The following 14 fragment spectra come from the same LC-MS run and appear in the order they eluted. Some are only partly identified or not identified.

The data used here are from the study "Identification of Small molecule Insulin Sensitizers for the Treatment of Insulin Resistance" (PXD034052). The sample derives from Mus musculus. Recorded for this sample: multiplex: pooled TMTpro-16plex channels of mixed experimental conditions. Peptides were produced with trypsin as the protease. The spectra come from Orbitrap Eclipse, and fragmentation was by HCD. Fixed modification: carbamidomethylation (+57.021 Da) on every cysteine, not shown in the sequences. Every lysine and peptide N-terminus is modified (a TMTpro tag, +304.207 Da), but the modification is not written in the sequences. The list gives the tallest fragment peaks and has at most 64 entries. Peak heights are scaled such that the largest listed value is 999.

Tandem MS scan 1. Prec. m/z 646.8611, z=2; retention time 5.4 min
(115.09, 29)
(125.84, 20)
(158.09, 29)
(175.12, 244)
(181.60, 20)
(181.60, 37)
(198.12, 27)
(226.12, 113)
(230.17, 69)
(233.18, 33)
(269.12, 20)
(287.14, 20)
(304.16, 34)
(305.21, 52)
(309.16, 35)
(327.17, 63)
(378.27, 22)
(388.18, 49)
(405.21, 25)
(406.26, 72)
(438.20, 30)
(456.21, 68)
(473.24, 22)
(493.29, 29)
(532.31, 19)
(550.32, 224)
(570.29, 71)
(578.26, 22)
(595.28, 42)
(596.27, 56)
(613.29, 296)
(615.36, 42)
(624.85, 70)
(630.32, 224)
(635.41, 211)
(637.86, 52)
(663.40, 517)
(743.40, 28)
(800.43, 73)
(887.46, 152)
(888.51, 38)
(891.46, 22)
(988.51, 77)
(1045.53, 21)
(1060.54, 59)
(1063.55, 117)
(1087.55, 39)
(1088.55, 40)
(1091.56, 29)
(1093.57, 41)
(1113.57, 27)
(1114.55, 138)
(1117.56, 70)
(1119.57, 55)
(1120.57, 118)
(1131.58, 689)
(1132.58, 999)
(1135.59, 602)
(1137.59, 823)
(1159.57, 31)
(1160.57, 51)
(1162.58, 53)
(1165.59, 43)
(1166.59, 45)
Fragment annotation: {"b4": 663.40, "y5-NH3": 613.29, "y1": 175.12, "y5": 630.32, "b3": 550.32, "a4": 635.41, "y8": 887.46, "y7": 800.43, "b1": 406.26, "int. PQTE": 456.21, "int. PQT": 327.17, "precursor-H2O^2": 637.86, "whole tag": 305.21, "y3-NH3": 388.18, "b6": 888.51, "int. PQT-H2O": 309.16, "y2": 304.16, "y1-NH3": 158.09, "b2": 493.29, "y6": 743.40, "y3": 405.21, "a1": 378.27, "y2-NH3": 287.14, "b3-H2O": 532.31}
Candidates, best first: {"TSGIPQTER": "near certain"}

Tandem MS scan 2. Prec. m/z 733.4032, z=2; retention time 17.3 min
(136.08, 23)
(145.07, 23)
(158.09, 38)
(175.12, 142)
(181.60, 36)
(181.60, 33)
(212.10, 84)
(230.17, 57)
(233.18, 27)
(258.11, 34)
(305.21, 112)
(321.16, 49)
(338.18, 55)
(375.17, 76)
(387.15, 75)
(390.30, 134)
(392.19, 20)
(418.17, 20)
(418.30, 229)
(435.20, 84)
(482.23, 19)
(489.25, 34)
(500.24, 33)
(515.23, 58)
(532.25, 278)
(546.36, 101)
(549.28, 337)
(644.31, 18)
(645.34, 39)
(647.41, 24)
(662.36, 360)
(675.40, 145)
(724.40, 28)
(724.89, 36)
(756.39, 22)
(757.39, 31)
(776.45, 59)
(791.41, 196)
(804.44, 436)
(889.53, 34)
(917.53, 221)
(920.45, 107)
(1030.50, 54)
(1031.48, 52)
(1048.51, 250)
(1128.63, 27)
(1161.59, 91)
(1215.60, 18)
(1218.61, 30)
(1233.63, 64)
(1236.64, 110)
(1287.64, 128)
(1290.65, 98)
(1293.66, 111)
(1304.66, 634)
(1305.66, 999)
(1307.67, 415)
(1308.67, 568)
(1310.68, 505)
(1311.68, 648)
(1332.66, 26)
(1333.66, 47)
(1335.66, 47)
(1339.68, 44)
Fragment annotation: {"b4": 804.44, "y5": 662.36, "y4": 549.28, "y4-NH3": 532.25, "y8": 1048.51, "b1": 418.30, "b5": 917.53, "y6": 791.41, "b3": 675.40, "y1": 175.12, "a1": 390.30, "whole tag": 305.21, "y7": 920.45, "b2": 546.36, "y3-NH3": 435.20, "int. PNY": 375.17, "int. QEE": 387.15, "a4": 776.45, "y2": 338.18, "y8-H2O": 1030.50, "y8-NH3": 1031.48, "y2-NH3": 321.16, "y5-NH3": 645.34, "y1-NH3": 158.09, "precursor-NH3^2": 724.89, "a5": 889.53, "int. QEEI": 500.24, "precursor-H2O^2": 724.40, "b7": 1128.63, "a3": 647.41, "Imm-Y": 136.08}
Candidates, best first: {"IQEEIPNYR": "near certain"}

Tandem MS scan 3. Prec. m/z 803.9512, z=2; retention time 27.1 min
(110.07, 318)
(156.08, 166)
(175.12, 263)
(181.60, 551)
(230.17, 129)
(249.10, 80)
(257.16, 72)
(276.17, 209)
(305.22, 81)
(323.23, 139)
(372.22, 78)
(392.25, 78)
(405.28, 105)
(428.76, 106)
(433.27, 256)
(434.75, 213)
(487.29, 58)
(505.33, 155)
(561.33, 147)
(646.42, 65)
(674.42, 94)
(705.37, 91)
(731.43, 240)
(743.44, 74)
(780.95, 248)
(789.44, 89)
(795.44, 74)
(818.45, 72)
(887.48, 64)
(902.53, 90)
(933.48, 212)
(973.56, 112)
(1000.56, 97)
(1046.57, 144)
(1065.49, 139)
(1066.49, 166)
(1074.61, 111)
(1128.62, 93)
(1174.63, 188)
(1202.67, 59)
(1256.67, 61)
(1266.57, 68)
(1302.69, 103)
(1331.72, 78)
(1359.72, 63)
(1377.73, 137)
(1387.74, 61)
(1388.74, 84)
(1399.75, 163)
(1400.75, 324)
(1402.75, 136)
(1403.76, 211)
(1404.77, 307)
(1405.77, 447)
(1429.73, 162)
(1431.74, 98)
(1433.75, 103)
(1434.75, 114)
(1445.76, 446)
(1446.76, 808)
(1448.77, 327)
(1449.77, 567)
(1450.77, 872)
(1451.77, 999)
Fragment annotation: {"y1": 175.12, "b1": 433.27, "y8": 933.48, "y10": 1174.63, "b2": 561.33, "y9": 1046.57, "b6": 973.56, "b7": 1074.61, "a1": 405.28, "b3": 674.42, "y6": 705.37, "b5": 902.53, "b4": 789.44, "whole tag": 305.22, "precursor-NH3^2": 795.44, "y2-NH3": 257.16, "y7": 818.45, "a3": 646.42, "b8": 1202.67}
Candidates, best first: {"QQIS[Formyl]LATQMVR": "very likely"}

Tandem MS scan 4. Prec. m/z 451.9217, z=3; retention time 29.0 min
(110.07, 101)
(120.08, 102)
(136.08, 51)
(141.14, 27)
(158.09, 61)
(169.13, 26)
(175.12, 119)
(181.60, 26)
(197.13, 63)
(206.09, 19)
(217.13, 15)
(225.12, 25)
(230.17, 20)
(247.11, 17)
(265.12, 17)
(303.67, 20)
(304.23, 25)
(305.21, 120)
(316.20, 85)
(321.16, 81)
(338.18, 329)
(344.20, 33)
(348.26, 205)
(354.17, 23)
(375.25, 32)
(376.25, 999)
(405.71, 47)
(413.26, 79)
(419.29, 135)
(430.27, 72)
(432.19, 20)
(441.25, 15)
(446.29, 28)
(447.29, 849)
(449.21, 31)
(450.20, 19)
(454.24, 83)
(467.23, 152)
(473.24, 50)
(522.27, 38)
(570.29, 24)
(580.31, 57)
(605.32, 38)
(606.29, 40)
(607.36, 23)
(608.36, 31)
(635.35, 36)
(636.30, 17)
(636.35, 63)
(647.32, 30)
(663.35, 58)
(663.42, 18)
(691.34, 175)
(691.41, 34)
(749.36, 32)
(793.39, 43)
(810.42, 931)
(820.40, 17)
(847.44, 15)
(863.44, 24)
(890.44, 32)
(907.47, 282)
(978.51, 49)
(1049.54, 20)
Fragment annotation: {"b1": 376.25, "y6": 810.42, "b2": 447.29, "y2": 338.18, "y7": 907.47, "a1": 348.26, "y3": 467.23, "a2": 419.29, "whole tag": 305.21, "y1": 175.12, "Imm-F": 120.08, "y7^2": 454.24, "y2-NH3": 321.16, "int. T[Dehydrated]L": 197.13, "y1-NH3": 158.09, "y5": 663.35, "y4": 580.31, "Imm-Y": 136.08, "int. FT[Dehydrated]LE": 473.24, "y8": 978.51, "y6^2": 405.71, "y6-NH3": 793.39, "b4": 691.41, "int. FT[Dehydrated]L": 344.20, "y7-NH3": 890.44, "y3-H2O": 449.21, "int. T[Dehydrated]L-CO": 169.13, "int. PFT[Dehydrated]LE": 570.29, "y3-NH3": 450.20, "a4": 663.42, "int. PFT[Dehydrated]L": 441.25}
Candidates, best first: {"AAPFT[Dehydrated]LEYR": "very likely"}

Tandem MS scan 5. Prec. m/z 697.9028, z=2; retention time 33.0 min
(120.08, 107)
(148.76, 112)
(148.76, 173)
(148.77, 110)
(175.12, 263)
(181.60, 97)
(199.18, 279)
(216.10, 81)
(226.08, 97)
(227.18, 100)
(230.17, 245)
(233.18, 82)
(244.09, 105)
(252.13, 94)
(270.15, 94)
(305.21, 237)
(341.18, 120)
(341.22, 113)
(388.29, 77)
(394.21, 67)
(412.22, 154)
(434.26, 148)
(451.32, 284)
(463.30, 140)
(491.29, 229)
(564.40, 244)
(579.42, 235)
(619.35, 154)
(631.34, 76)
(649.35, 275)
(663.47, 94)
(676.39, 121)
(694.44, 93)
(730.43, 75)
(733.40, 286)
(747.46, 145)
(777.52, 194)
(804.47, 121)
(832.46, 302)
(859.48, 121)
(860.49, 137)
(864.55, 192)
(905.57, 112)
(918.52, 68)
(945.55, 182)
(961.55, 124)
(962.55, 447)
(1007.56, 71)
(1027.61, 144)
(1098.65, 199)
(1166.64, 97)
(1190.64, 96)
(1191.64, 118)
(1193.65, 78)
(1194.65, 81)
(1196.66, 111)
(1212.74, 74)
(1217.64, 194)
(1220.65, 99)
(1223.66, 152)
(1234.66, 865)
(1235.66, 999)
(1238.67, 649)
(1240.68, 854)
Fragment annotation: {"b4": 649.35, "y1": 175.12, "whole tag": 305.21, "b1": 434.26, "y9": 961.55, "b6": 859.48, "Imm-F": 120.08, "b4-H2O": 631.34}
Candidates, best first: {"EGGTPLFTLR": "likely"}

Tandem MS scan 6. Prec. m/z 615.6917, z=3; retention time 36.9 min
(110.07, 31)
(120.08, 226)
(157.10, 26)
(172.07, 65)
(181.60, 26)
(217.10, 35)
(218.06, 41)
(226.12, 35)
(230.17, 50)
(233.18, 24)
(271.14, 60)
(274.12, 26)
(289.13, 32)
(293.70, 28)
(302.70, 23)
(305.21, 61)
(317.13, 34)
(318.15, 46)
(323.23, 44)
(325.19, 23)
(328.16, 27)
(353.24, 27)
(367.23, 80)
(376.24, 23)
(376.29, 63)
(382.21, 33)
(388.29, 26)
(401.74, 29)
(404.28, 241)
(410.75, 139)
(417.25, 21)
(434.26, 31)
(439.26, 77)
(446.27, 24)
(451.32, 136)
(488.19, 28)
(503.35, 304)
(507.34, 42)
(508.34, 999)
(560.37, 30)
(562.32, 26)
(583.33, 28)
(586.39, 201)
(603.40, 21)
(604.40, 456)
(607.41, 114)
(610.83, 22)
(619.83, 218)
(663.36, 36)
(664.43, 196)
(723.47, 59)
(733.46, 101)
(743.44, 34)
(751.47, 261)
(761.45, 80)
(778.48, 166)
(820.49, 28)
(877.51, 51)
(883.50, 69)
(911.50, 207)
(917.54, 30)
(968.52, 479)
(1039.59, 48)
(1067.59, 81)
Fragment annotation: {"y2": 508.34, "b6": 968.52, "b3": 604.40, "b2": 503.35, "b4": 751.47, "b1": 404.28, "Imm-F": 120.08, "b5": 911.50, "b3-H2O": 586.39, "y4": 664.43, "y5": 778.48, "y1": 451.32, "y3": 607.41, "b4-H2O": 733.46, "b7": 1067.59, "y5-NH3": 761.45, "a5": 883.50, "int. NG": 172.07, "a1": 376.29, "whole tag": 305.21, "int. GVN": 271.14, "a4": 723.47, "a7": 1039.59, "int. CG": 218.06, "int. CGV": 317.13, "y7-NH3": 917.54, "int. GVNG": 328.16, "int. GV": 157.10}
Candidates, best first: {"VVTFCGVNGVGK": "near certain"}

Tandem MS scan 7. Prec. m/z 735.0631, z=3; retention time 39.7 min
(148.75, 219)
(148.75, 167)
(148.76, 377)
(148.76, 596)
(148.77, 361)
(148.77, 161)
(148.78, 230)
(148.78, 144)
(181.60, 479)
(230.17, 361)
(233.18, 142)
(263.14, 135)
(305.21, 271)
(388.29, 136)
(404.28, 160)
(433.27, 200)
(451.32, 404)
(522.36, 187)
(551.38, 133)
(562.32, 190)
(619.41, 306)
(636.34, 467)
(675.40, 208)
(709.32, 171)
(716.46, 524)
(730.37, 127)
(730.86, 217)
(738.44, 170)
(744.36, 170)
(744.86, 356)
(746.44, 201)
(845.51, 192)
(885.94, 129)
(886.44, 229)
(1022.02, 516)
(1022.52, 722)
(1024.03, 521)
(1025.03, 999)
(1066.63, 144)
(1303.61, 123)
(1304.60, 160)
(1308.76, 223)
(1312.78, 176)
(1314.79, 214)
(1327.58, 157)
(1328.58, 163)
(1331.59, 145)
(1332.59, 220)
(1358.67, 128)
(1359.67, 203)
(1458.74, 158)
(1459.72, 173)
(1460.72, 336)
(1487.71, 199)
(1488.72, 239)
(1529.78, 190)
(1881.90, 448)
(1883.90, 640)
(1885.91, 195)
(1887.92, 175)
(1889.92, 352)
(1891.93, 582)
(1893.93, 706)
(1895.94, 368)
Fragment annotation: {"y4": 716.46, "y1": 451.32, "y3": 619.41, "whole tag": 305.21, "b10 M+1": 1488.72, "b3": 675.40, "y9 M+1": 1359.67, "b4": 746.44, "b1": 433.27, "b10": 1487.71, "b5": 845.51, "b2": 562.32, "y2": 522.36, "a10": 1459.72, "y9": 1358.67}
Candidates, best first: {"QELAVFCSPEPPAK, carrying a sodium ion in place of a proton (+21.982 Da) at an undetermined site": "very likely"}

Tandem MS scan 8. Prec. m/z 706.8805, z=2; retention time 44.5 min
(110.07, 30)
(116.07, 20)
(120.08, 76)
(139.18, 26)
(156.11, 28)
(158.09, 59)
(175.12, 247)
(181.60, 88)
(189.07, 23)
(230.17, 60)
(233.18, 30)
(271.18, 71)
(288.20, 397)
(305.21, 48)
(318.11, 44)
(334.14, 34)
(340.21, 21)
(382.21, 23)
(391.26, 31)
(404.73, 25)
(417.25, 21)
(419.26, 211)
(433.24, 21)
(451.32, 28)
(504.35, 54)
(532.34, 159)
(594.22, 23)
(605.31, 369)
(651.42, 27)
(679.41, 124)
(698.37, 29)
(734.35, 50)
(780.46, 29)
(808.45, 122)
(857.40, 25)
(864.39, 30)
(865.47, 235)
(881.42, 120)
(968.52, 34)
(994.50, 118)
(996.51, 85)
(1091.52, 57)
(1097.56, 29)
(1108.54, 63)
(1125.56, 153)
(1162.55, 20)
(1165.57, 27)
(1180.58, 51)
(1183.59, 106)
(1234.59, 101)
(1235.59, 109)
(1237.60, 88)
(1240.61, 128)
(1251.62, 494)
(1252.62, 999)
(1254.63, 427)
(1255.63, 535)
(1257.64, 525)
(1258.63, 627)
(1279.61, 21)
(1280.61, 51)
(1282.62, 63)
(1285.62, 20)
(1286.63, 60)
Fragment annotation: {"y2": 288.20, "y5": 605.31, "y1": 175.12, "b5": 865.47, "b1": 419.26, "b2": 532.34, "b7": 1125.56, "b3": 679.41, "b4": 808.45, "y7": 881.42, "y8": 994.50, "b6": 996.51, "Imm-F": 120.08, "y2-NH3": 271.18, "y1-NH3": 158.09, "a2": 504.35, "y6": 734.35, "whole tag": 305.21, "int. EGM": 318.11, "int. FEG": 334.14, "a6": 968.52, "a1": 391.26, "y7-NH3": 864.39, "a4": 780.46, "a7": 1097.56, "precursor-NH3^2": 698.37, "a3": 651.42, "y3": 417.25}
Candidates, best first: {"NIFEGMELR": "near certain"}

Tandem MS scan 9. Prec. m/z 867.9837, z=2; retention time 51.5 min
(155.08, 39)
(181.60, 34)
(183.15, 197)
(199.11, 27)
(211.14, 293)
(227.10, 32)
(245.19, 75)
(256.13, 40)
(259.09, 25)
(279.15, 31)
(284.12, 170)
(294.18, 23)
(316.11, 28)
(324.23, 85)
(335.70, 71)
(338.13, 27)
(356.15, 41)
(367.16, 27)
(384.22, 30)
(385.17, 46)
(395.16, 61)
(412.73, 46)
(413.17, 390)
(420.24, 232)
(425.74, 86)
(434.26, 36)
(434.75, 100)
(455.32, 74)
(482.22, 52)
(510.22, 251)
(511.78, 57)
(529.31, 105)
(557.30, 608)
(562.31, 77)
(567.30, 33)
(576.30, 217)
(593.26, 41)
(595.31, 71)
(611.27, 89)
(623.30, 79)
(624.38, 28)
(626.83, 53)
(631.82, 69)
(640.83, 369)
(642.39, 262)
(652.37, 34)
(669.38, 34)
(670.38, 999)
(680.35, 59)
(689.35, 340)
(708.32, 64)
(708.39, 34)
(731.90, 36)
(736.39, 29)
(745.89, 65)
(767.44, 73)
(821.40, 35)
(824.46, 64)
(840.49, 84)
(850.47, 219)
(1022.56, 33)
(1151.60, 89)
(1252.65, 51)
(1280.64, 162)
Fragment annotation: {"b3": 670.38, "b2": 557.30, "int. PGEE": 413.17, "b9^2": 640.83, "b10^2": 689.35, "int. LP": 211.14, "a3": 642.39, "int. PGEEP": 510.22, "b1": 420.24, "b5-H2O": 850.47, "b8^2": 576.30, "int. LP-CO": 183.15, "int. PGE": 284.12, "b9": 1280.64, "a2": 529.31, "b8": 1151.60, "int. PTPGEE": 611.27, "int. PLI": 324.23, "int. PGEEPL": 623.30, "y2": 245.19, "y4": 455.32, "b4": 767.44, "b9-H2O^2": 631.82, "b11^2": 745.89, "b10-H2O^2": 680.35, "b7^2": 511.78, "int. PTPGE": 482.22, "a9": 1252.65, "int. TPGE": 385.17, "int. EEP": 356.15, "int. TPG": 256.13, "int. PG": 155.08, "b3-H2O": 652.37, "b8-H2O^2": 567.30, "b7": 1022.56, "int. EP": 227.10, "int. GEE": 316.11, "int. EEP-H2O": 338.13, "int. PT": 199.11, "int. EE": 259.09}
Candidates, best first: {"DHLPTPGEEPLIL": "near certain"}

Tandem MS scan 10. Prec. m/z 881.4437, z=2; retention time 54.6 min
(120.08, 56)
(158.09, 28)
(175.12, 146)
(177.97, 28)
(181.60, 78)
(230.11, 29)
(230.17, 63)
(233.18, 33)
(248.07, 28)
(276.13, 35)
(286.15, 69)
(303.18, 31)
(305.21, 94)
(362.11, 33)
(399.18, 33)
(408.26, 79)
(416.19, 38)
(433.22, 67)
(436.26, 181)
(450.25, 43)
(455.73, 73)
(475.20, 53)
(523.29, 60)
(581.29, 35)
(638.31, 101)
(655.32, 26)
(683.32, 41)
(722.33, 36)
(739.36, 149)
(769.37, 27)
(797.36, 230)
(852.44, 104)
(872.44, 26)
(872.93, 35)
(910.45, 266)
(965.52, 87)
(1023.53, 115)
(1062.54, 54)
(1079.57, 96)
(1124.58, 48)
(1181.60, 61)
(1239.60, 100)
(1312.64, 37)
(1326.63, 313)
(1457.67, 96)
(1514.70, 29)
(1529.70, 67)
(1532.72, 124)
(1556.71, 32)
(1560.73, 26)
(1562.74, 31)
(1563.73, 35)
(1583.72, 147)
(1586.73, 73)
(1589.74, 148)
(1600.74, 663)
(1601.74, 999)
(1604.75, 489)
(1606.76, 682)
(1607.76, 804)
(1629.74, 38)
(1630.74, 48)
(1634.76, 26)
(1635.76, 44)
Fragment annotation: {"y11": 1326.63, "b5": 910.45, "b4": 797.36, "b1": 436.26, "y6": 739.36, "y1": 175.12, "b6": 1023.53, "y7": 852.44, "y5": 638.31, "y10": 1239.60, "y9": 1079.57, "whole tag": 305.21, "y8": 965.52, "a1": 408.26, "y2-NH3": 286.15, "y3-NH3": 433.22, "b8": 1181.60, "b2": 523.29, "Imm-F": 120.08, "y9-NH3": 1062.54, "int. SCNL": 475.20, "b7": 1124.58, "y3": 450.25, "b3": 683.32, "b9": 1312.64, "y6-NH3": 722.33, "y4": 581.29, "precursor-NH3^2": 872.93, "int. SCN": 362.11, "y2": 303.18, "y1-NH3": 158.09, "a4": 769.37, "a3": 655.32, "precursor-H2O^2": 872.44}
Candidates, best first: {"MSCNLITGMFQR": "near certain"}

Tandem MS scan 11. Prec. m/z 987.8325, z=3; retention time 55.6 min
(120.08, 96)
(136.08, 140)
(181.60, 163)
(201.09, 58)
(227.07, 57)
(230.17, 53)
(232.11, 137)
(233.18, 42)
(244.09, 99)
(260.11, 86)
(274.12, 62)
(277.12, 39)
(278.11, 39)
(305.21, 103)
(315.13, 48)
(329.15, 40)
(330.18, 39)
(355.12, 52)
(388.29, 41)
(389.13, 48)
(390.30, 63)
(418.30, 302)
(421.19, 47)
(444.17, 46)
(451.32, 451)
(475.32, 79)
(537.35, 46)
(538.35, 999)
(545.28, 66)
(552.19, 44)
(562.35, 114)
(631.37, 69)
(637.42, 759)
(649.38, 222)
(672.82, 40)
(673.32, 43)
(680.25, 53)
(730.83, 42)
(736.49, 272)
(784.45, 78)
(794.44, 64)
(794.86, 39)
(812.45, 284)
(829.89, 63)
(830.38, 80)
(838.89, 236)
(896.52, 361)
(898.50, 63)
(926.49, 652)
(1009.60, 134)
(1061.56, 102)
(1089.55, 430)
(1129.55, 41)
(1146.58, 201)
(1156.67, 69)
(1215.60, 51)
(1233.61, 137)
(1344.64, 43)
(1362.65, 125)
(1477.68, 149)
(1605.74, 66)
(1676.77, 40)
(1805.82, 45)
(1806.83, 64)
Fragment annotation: {"y2": 538.35, "y3": 637.42, "b6": 926.49, "y1": 451.32, "b7": 1089.55, "y5": 896.52, "b1": 418.30, "b5": 812.45, "y4": 736.49, "b4": 649.38, "b8": 1146.58, "b11": 1477.68, "Imm-Y": 136.08, "int. CV-CO": 232.11, "b9": 1233.61, "y6": 1009.60, "b10": 1362.65, "b3": 562.35, "whole tag": 305.21, "a7": 1061.56, "int. DQ": 244.09, "Imm-F": 120.08, "int. CV": 260.11, "b2": 475.32, "a5": 784.45, "b4-H2O": 631.37, "y7": 1156.67, "b12": 1605.74, "b14 M+1": 1806.83, "b5-H2O": 794.44, "a1": 390.30, "a6": 898.50, "int. LC": 274.12, "int. AE": 201.09, "b9-H2O": 1215.60, "int. DQA": 315.13, "int. GSED": 389.13, "int. FLC": 421.19, "int. EDQA": 444.17, "b14": 1805.82, "b10-H2O": 1344.64, "b8-NH3": 1129.55, "b13": 1676.77, "int. QAE": 329.15, "int. YN": 278.11, "int. EF": 277.12}
Candidates, best first: {"IGSSYNYGSEDQAEFLCVVSK": "near certain"}

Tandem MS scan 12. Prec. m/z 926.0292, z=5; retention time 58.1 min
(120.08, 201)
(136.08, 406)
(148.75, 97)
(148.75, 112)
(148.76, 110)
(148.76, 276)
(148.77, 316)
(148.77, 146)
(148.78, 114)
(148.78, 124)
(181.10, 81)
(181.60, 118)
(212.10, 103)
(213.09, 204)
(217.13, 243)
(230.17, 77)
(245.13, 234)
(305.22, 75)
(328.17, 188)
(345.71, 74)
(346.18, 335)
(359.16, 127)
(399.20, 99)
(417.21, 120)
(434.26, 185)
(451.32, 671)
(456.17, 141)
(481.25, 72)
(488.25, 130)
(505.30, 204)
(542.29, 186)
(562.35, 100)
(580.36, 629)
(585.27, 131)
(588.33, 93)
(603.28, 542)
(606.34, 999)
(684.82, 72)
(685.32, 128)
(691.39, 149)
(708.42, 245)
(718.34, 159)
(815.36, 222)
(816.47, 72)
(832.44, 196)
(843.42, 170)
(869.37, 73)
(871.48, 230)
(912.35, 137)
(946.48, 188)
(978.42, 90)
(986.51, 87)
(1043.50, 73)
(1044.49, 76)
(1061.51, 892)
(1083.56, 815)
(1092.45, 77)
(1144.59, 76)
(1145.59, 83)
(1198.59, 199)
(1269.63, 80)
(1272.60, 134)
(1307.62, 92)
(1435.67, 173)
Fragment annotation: {"b3": 606.34, "b7": 1061.51, "y6": 1083.56, "y1": 451.32, "y2": 580.36, "int. PFTAAD": 603.28, "Imm-Y": 136.08, "int. PTF": 346.18, "y3": 708.42, "int. PF-CO": 217.13, "int. PF": 245.13, "y4": 871.48, "int. DP": 213.09, "b2": 505.30, "Imm-F": 120.08, "y7": 1198.59, "b5": 832.44, "int. PTF-H2O": 328.17, "b6": 946.48, "y6^2": 542.29, "b1": 434.26, "b10": 1435.67, "y12^2": 843.42, "y3-NH3": 691.39, "int. PEND": 456.17, "b9": 1272.60, "int. PFTAA": 488.25, "int. SDGV": 359.16, "int. PFTA": 417.21, "int. PN": 212.10, "y2-H2O": 562.35, "b3-H2O": 588.33, "y5": 986.51, "y8": 1269.63, "b7-NH3": 1044.49, "whole tag": 305.22, "y3-H2O^2": 345.71, "b7-H2O": 1043.50}
Candidates, best first: {"EATPENDPNYFM[Oxidation]NEPTFYTSDGVPFTAADPDYQEK selected as M+1": "very likely", "EATPENDPNYFMNEP[Oxidation]TFYTSDGVPFTAADPDYQEK selected as M+1": "long shot", "EATPENDPNYFM[Oxidation]N[Deamidated]EPTFYTSDGVPFTAADPDYQEK": "long shot"}

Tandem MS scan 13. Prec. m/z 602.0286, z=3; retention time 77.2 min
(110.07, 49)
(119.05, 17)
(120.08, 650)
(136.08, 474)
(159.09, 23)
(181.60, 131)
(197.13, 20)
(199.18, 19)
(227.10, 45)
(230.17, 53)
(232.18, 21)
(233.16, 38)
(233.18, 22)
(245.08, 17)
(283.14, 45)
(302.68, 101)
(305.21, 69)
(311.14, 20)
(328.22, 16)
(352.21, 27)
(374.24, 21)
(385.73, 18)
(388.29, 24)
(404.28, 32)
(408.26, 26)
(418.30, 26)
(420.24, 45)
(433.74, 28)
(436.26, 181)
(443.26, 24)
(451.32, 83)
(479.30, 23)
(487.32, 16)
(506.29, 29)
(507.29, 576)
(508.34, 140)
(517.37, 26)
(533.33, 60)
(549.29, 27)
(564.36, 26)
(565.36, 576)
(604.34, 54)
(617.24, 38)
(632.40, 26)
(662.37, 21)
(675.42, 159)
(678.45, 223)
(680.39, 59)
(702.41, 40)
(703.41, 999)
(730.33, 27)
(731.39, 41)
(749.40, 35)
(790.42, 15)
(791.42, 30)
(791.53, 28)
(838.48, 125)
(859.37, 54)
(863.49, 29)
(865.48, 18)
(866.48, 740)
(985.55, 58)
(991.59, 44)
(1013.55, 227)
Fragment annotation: {"b4": 703.41, "b5": 866.48, "Imm-F": 120.08, "b2": 507.29, "y3": 565.36, "Imm-Y": 136.08, "b6": 1013.55, "y4": 678.45, "b1": 436.26, "a4": 675.42, "y2": 508.34, "a5": 838.48, "y1": 451.32, "whole tag": 305.21, "a6": 985.55, "b3": 604.34, "int. YF-CO": 283.14, "y5": 791.53, "a1": 408.26, "a2": 479.30, "int. PV": 197.13, "int. YF": 311.14}
Candidates, best first: {"MAPVYFILGGK": "near certain"}

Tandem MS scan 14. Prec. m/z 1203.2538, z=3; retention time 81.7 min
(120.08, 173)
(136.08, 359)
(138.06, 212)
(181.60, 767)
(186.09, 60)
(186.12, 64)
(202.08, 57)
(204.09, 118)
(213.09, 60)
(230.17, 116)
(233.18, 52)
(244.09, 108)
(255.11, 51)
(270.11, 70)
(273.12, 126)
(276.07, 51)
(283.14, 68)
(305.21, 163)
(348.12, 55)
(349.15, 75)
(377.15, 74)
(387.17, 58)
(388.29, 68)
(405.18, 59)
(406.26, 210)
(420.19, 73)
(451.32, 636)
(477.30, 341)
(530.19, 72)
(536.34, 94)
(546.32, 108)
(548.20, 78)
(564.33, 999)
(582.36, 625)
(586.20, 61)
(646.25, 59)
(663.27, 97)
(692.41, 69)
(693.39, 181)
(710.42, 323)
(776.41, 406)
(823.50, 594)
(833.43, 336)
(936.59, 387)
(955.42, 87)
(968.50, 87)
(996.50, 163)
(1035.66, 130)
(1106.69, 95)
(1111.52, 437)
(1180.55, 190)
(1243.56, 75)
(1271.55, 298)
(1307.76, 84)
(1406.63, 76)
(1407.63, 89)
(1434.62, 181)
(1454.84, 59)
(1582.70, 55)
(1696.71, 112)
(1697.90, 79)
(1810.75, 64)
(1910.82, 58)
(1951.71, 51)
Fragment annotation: {"b3": 564.33, "y1": 451.32, "y2": 582.36, "y4": 823.50, "b8": 1111.52, "b5": 776.41, "y5": 936.59, "Imm-Y": 136.08, "b2": 477.30, "b6": 833.43, "y3": 710.42, "b9": 1271.55, "b1": 406.26, "b10": 1434.62, "y3-NH3": 693.39, "Imm-F": 120.08, "whole tag": 305.21, "b7": 996.50, "y6": 1035.66, "int. SNA": 273.12, "b12": 1696.71, "b3-H2O": 546.32, "int. GGE": 244.09, "y7": 1106.69, "a3": 536.34, "a10 M+1": 1407.63, "a7": 968.50, "y9": 1307.76, "int. PDGYD": 548.20, "a10": 1406.63, "a9": 1243.56, "int. FSN": 349.15, "int. FDN": 377.15, "int. FSNA": 420.19, "int. PDG": 270.11, "y3-H2O": 692.41, "b13": 1810.75, "int. DCYF": 586.20, "int. PD": 213.09, "int. NA": 186.09, "y10": 1454.84, "int. SN": 202.08, "int. DC": 276.07, "int. SNA-H2O": 255.11}
Candidates, best first: {"TASPDGYDCYFDNVGGEFSNAVILQMK selected as M+1": "near certain"}